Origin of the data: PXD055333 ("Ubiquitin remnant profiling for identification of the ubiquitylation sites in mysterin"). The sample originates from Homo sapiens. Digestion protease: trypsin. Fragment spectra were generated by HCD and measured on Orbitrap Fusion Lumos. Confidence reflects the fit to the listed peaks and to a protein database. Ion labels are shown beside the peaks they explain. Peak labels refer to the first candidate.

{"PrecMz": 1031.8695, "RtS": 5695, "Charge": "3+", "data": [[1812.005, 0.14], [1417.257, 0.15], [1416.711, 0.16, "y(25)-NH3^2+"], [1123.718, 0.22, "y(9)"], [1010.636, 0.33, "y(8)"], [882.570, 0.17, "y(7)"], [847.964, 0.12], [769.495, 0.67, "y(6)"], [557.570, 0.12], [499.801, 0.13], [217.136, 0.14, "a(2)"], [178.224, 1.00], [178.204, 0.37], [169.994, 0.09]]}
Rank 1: MLQDDDDTVHLPFEGGSLLQIPVK(+114.04)ALK
Probability correct: 0.55
Neutral mass: 3092.587 Da